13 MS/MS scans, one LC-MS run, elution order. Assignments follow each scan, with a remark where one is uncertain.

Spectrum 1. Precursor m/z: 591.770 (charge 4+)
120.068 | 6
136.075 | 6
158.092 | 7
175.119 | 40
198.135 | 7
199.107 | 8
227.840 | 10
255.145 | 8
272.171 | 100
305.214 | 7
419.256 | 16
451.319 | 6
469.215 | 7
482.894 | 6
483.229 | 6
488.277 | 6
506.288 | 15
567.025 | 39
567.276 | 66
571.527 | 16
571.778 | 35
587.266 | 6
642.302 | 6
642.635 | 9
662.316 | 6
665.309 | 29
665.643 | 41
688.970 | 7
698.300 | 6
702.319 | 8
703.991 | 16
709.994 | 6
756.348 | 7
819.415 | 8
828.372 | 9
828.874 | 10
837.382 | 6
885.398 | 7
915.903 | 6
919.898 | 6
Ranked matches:
1. [TMTpro]-NSSPEDRYEEQERS[Phospho]PR as its M+1 isotope 0.85
Peak identities:
136.075,imm(Y)
158.092,y1-NH3
175.119,y1
255.145,y2-NH3
272.171,y2
305.214,tag ion
419.256,b1
488.277,b2-H2O
506.288,b2
567.025,precursor-H3PO4++++
567.276,precursor-H3PO4++++ iso1
587.266,precursor-NH3++++
642.302,b13+++
642.635,b13+++ iso1
756.348,b10++
819.415,b5

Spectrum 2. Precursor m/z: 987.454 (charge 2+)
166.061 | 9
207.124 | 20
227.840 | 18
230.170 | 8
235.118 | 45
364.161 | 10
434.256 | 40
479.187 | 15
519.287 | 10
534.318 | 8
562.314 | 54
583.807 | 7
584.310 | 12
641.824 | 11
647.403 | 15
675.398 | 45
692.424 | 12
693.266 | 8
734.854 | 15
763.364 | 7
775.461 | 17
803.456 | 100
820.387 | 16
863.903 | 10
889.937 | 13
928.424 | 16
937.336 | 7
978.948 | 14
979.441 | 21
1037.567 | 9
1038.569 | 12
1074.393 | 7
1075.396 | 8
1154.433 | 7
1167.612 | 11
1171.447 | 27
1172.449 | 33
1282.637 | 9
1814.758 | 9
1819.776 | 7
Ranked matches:
1. [TMTpro]-EQLQPHEN[Deamidated]GEGNSET 0.90
Peak identities:
207.124,int. PH-CO
235.118,int. PH
364.161,int. PHE
434.256,b1
479.187,int. PHEN[Deamidated]
534.318,a2
562.314,b2
583.807,b7++
647.403,a3
675.398,b3
693.266,y7
775.461,a4
803.456,b4
937.336,y9
1037.567,b6
1074.393,y10
1075.396,y10 iso1
1171.447,y11
1172.449,y11 iso1

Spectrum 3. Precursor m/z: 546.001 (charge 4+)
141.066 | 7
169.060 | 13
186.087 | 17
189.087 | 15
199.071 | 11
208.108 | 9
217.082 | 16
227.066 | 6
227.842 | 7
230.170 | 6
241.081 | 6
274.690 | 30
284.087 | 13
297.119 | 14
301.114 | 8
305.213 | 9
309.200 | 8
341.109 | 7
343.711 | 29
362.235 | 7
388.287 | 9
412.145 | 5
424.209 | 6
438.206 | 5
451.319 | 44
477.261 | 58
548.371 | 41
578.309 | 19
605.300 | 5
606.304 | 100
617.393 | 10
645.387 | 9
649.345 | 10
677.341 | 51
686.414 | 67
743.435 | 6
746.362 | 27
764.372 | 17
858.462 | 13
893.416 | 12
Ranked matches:
1. [TMTpro]-GDEASEEGQN[Deamidated]GS[Phospho]SPK[TMTpro] 0.75
2. [TMTpro]-GDEASEEGQNGSS[Phospho]PK[TMTpro] as its M+1 isotope 0.05
Peak identities (first sequence):
186.087,int. GQ
189.087,int. SE-CO
199.071,int. SE-H2O
217.082,int. SE
274.690,y2++
301.114,int. GQN[Deamidated]
305.213,tag ion
309.200,y3-H2O++
362.235,b1
451.319,y1
477.261,b2
548.371,y2
578.309,a3
606.304,b3
617.393,y3-H2O
649.345,a4
677.341,b4
746.362,b5-H2O
764.372,b5
893.416,b6

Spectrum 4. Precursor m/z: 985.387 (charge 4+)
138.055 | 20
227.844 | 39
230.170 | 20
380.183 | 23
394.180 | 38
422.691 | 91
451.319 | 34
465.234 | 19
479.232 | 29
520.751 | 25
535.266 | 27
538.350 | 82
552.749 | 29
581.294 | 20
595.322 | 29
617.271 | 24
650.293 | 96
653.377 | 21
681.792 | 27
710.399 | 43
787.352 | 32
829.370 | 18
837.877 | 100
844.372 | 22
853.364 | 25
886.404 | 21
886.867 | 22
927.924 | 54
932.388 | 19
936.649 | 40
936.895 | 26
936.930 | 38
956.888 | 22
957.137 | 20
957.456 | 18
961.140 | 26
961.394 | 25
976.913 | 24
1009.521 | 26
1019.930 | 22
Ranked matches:
1. [TMTpro]-DDDHGLM[Oxidation]EESQQY[Phospho]C[Carbamidomethyl]GS[Phospho]SEEDHGNQGN[Deamidated]SK[TMTpro] 0.90
Peak identities:
394.180,b4++
422.691,b5++
451.319,y1
479.232,b6++
535.266,b2
538.350,y2
552.749,b7++
617.271,b8++
650.293,b3
653.377,y3
681.792,b9++
710.399,y4
787.352,b4
844.372,b5
853.364,b12++
957.456,b6
1009.521,y7

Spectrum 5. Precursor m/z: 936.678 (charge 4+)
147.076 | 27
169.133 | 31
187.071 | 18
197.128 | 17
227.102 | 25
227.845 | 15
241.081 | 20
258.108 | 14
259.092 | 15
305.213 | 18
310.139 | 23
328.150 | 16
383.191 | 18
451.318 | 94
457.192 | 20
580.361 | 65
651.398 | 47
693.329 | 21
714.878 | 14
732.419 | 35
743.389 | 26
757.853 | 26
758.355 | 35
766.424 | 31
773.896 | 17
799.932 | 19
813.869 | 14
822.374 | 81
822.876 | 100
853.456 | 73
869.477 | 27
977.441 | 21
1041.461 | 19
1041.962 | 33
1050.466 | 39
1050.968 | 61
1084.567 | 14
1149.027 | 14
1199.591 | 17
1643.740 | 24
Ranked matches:
1. [TMTpro]-LQGEHSQN[Deamidated]GEEEPETEPVGEES[Phospho]ISDAEK[TMTpro] 0.90
Peak identities:
169.133,int. PV-CO
187.071,int. GE
197.128,int. PV
227.102,int. EP
241.081,int. EE-H2O
259.092,int. EE
305.213,tag ion
310.139,int. PET-H2O
328.150,int. PET
383.191,int. EPVG
451.318,y1
457.192,int. EPET
580.361,y2
651.398,y3
693.329,b10++
732.419,b4
757.853,b11++
758.355,b11++ iso1
766.424,y4
773.896,y12-H3PO4++
822.374,b12++
822.876,b12++ iso1
853.456,y5
869.477,b5
977.441,b15-NH3++
1041.461,b16-H2O++
1041.962,b16-NH3++
1050.466,b16++
1050.968,y16++
1084.567,b7
1199.591,b8
1643.740,b12

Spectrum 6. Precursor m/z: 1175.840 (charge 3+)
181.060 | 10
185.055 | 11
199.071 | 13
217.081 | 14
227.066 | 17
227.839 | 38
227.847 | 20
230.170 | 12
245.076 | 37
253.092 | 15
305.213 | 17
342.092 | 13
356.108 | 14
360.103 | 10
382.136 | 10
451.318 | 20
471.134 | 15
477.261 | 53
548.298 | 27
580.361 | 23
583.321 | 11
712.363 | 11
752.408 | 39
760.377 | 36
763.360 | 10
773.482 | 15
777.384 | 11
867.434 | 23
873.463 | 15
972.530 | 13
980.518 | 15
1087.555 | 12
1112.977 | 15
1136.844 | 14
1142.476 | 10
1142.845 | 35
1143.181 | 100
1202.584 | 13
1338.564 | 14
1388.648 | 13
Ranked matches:
1. [TMTpro]-GDAPDLVDDGEDES[Phospho]AEHDEYIDGDEK[TMTpro] as its M+2 isotope 0.55
2. [TMTpro]-GDAPDLVDDGEDESAEHDEY[Phospho]IDGDEK[TMTpro] as its M+2 isotope 0.40
Too few site-determining ions to place the modification firmly.
Peak identities (first sequence):
305.213,tag ion
382.136,int. EHD
451.318,y1
477.261,b2
548.298,b3
580.361,y2
752.408,y4
760.377,b5
867.434,y5
873.463,b6
972.530,b7
980.518,y6
1087.555,b8
1202.584,b9
1388.648,b11

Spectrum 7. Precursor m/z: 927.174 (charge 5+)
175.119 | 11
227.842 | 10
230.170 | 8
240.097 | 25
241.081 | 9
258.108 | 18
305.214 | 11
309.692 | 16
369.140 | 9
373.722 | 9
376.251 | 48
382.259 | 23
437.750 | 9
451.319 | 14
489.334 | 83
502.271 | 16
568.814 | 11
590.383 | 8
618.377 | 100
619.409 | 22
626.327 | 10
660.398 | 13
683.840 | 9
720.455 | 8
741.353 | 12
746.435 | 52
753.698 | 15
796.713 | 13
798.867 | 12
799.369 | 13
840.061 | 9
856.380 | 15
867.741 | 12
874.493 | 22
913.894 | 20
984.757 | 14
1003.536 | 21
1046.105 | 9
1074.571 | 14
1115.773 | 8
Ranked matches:
1. [TMTpro]-ALEQQEAES[Phospho]DS[Phospho]S[Phospho]DT[Phospho]EEK[TMTpro]DDDDDDEEDVGK[TMTpro]R 0.90
Peak identities:
175.119,y1
240.097,int. EQ-H2O
258.108,int. EQ
305.214,tag ion
376.251,b1
382.259,y4++
489.334,b2
568.814,y7++
590.383,a3
618.377,b3
626.327,y8++
683.840,y9++
741.353,y10++
746.435,b4
753.698,y14+++
796.713,y15+++
798.867,y11++
799.369,y11++ iso1
856.380,y12++
874.493,b5
913.894,y13++
1003.536,b6
1074.571,b7

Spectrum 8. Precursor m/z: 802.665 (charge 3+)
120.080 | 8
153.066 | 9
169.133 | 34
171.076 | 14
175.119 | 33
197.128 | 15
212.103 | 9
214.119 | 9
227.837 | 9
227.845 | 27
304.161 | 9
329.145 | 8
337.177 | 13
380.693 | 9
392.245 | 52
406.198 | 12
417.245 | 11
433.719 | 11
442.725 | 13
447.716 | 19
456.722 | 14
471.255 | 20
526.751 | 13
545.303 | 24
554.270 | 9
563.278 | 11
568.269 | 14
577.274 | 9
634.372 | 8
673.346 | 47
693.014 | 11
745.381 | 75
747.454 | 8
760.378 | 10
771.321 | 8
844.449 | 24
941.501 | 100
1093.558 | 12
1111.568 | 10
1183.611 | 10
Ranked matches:
1. [TMTpro]-SPS[Phospho]DSS[Phospho]TAST[Phospho]PVAEQIER 0.35
2. [TMTpro]-SPS[Phospho]DSST[Phospho]AST[Phospho]PVAEQIER 0.25
3. [TMTpro]-SPS[Phospho]DSS[Phospho]TAS[Phospho]TPVAEQIER 0.15
4. [TMTpro]-SPS[Phospho]DSST[Phospho]AS[Phospho]TPVAEQIER 0.10
Too few site-determining ions to place the modification firmly.
Peak identities (first sequence):
169.133,int. PV-CO
175.119,y1
197.128,int. PV
304.161,y2
329.145,int. AEQ
392.245,b1
417.245,y3
471.255,y8++
545.303,y4
673.346,b4-H3PO4
745.381,y6
760.378,b5-H3PO4
771.321,b4
844.449,y7
941.501,y8
1111.568,y10-H3PO4

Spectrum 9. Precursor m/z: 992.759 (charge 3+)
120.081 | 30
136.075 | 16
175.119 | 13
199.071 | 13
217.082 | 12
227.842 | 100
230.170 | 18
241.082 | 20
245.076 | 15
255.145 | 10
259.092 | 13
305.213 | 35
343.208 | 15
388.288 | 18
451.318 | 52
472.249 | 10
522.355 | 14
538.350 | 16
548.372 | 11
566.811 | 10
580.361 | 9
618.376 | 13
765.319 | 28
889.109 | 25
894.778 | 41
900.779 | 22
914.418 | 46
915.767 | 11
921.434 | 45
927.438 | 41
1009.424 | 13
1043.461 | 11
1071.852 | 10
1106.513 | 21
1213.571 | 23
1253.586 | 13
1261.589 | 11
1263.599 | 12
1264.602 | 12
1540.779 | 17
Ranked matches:
1. [TMTpro]-S[Phospho]S[Phospho]STRS[Phospho]GGGDLTLGLEPSEEEAPR 0.10
2. [TMTpro]-S[Phospho]SS[Phospho]TRS[Phospho]GGGDLTLGLEPSEEEAPR 0.10
3. [TMTpro]-SS[Phospho]S[Phospho]TRS[Phospho]GGGDLTLGLEPSEEEAPR 0.10
4. [TMTpro]-S[Phospho]S[Phospho]S[Phospho]TRSGGGDLTLGLEPSEEEAPR 0.10
Too few site-determining ions to place the modification firmly.
Peak identities (first sequence):
175.119,y1
255.145,y2-NH3
305.213,tag ion
343.208,y3
472.249,y4
914.418,y8
1043.461,y9
1213.571,y11
1540.779,y14

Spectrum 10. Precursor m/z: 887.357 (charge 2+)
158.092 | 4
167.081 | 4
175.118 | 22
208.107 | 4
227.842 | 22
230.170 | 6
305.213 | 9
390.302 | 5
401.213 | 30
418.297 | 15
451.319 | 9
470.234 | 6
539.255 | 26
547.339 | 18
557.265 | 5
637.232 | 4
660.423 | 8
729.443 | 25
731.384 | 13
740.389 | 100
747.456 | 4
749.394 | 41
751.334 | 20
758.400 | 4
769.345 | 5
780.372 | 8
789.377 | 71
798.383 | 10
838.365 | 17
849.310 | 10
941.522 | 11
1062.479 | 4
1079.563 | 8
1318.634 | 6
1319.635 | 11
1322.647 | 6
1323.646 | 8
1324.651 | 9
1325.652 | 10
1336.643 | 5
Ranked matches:
1. [TMTpro]-LEIS[Phospho]PDS[Phospho]S[Phospho]PER 0.98
Peak identities:
158.092,y1-NH3
175.118,y1
305.213,tag ion
390.302,a1
401.213,y3
418.297,b1
470.234,y4-H3PO4
547.339,b2
637.232,y5-H3PO4
660.423,b3
729.443,b4-H3PO4
838.365,precursor-H3PO4++
849.310,y7-H3PO4
941.522,b6-H3PO4

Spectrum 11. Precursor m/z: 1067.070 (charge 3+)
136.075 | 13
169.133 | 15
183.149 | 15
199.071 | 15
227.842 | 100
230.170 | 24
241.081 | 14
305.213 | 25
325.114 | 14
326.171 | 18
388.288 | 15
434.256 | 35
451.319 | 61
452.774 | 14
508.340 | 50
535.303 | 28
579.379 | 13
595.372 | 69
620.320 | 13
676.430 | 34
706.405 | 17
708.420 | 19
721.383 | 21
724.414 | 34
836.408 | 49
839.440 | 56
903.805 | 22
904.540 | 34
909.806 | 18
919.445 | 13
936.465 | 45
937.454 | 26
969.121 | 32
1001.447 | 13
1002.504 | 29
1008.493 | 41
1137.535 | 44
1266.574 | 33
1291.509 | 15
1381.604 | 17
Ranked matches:
1. [TMTpro]-ETWDTAEEDS[Phospho]GT[Phospho]DS[Phospho]EYDESGK[TMTpro] 0.80
Peak identities:
136.075,imm(Y)
305.213,tag ion
434.256,b1
451.319,y1
508.340,y2
535.303,b2
595.372,y3
706.405,y4-H2O
721.383,b3
724.414,y4
836.408,b4
839.440,y5
909.806,y12++
919.445,b5-H2O
937.454,b5
1002.504,y6
1008.493,b6
1137.535,b7
1266.574,b8
1381.604,b9

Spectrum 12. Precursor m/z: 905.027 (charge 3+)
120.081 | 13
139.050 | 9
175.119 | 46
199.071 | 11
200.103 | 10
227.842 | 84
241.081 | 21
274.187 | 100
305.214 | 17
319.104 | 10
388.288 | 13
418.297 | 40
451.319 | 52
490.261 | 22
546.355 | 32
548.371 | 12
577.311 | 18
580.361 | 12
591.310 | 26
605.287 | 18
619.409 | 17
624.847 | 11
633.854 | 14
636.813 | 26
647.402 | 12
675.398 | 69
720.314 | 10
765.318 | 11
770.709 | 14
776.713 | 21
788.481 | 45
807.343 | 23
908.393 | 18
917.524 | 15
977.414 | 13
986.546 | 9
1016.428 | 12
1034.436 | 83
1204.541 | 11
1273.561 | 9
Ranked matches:
1. [TMTpro]-LQELES[Phospho]C[Carbamidomethyl]S[Phospho]GLGS[Phospho]TSDDTDVR 0.95
Peak identities:
175.119,y1
274.187,y2
305.214,tag ion
418.297,b1
490.261,y4
546.355,b2
605.287,y5
647.402,a3
675.398,b3
720.314,y6
788.481,b4
807.343,y7
908.393,y8
917.524,b5
977.414,y9-H3PO4
986.546,b6-H3PO4
1034.436,y10-H3PO4
1204.541,y12-H3PO4

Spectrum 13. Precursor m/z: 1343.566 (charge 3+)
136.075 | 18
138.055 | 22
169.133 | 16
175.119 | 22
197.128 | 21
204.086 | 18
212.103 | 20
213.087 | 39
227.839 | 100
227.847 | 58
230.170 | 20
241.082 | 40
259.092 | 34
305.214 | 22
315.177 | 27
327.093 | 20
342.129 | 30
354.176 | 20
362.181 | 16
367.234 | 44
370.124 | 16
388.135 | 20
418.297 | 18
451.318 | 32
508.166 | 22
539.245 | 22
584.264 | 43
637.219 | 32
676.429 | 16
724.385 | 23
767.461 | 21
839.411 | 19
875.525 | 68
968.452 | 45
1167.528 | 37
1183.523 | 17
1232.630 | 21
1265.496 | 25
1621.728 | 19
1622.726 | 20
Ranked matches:
1. [TMTpro]-LGLGIDEDDPT[Phospho]ADDTSAAVTEEM[Oxidation]PPLEGDDDTS[Phospho]R as its M+1 isotope 0.10
2. [TMTpro]-LGLGIDEDDPTADDTS[Phospho]AAVTEEM[Oxidation]PPLEGDDDTS[Phospho]R as its M+1 isotope 0.10
3. [TMTpro]-LGLGIDEDDPTADDT[Phospho]SAAVTEEM[Oxidation]PPLEGDDDTS[Phospho]R as its M+1 isotope 0.10
4. [TMTpro]-LGLGIDEDDPTADDTSAAVT[Phospho]EEM[Oxidation]PPLEGDDDTS[Phospho]R as its M+1 isotope 0.05
Too few site-determining ions to place the modification firmly.
Peak identities (first sequence):
175.119,y1
305.214,tag ion
418.297,b1
1183.523,y11-H3PO4
1232.630,b9

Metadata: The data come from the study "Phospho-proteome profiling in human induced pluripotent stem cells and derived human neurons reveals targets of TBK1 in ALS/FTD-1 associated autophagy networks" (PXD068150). Sample: Homo sapiens. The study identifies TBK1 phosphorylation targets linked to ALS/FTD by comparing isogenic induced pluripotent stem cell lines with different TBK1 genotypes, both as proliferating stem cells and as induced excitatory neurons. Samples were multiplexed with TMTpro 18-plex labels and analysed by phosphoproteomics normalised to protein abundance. Conditions of this sample: method: TMTpro 18-plex, Orbitrap HCD MS2. Proteins were digested with trypsin. The spectra were recorded with HCD fragmentation.